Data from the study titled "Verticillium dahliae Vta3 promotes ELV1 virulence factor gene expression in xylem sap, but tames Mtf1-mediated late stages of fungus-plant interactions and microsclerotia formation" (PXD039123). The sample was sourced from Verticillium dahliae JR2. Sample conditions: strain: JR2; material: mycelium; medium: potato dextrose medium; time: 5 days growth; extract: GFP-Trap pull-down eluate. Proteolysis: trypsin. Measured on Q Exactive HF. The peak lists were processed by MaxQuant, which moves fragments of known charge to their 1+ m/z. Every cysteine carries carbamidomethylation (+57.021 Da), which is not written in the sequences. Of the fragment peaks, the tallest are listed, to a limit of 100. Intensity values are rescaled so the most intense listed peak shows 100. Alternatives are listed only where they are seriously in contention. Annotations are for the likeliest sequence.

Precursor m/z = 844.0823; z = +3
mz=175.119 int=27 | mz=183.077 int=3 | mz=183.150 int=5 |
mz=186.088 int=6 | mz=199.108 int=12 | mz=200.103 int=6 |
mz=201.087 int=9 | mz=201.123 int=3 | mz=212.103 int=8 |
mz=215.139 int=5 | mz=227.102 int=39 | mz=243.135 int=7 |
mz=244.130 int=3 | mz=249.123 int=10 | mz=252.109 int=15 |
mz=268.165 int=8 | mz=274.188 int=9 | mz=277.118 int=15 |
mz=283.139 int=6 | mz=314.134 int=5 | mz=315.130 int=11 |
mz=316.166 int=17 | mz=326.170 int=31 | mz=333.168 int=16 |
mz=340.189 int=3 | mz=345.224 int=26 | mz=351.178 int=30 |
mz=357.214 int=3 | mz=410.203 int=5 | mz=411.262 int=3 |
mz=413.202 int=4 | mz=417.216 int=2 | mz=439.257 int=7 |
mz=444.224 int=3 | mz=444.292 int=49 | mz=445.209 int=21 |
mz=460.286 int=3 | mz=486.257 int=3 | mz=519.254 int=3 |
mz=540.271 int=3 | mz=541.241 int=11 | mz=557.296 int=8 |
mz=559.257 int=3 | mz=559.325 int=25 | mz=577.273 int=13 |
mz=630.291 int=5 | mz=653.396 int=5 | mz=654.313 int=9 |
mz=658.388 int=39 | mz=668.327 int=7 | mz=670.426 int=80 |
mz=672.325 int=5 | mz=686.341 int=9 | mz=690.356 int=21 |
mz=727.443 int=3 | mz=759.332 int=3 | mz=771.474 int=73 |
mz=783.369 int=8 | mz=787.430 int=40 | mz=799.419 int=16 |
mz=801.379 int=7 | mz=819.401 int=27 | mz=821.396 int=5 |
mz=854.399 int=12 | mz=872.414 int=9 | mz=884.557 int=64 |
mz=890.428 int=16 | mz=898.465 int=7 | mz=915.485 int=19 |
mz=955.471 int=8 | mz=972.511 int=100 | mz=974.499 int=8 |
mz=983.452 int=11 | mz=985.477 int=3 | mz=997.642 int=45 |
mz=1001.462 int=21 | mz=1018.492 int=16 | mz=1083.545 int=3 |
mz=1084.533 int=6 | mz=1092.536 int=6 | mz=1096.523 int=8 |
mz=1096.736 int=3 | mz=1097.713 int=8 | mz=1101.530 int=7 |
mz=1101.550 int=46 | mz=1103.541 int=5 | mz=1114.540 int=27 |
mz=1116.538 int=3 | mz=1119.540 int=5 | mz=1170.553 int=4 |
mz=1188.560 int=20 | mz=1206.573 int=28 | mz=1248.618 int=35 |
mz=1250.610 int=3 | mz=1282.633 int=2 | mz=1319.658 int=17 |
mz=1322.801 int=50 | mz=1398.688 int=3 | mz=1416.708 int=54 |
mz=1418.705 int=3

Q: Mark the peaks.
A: y1 (175.119), y2 (274.188), y3 (345.224), y4 (444.292), y5 (559.325), y6 (658.388), y7 (787.430), y8 (915.485), y9 (972.511), y10 (1101.550), y11 (1248.618), y12 (1319.658), y13 (1416.708), b3 (444.224), b4 (559.257), b6 (801.379), b7 (872.414), b8 (1001.462), b9 (1114.540), b11 (1282.633), y8-NH3 (898.465), y10-H2O (1083.545), y10-NH3 (1084.533), y13-H2O (1398.688), b4-H2O (541.241), b6-H2O (783.369), b7-H2O (854.399), b8-H2O (983.452), b9-H2O (1096.523), EA-H2O internal (183.077), GQ internal (186.088), EA internal (201.087), IE-CO internal (215.139), IE internal (243.135), KD internal (244.130), FE-CO internal (249.123), FE internal (277.118), EGQ internal (315.130), PAF internal (316.166), ELP internal (340.189), KDI internal (357.214), PAFE internal (445.209), KDIE internal (486.257), PAFEGQ internal (630.291)

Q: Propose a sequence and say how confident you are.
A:
1. EWKDIEAELPAFEGQEVDVAVR | high, 90%

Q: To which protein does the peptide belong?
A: glycine--tRNA ligase (BJF96_g1713, A0A2J8ESR8), residues 642 to 663; the same sequence is also encoded elsewhere (other genes: 1).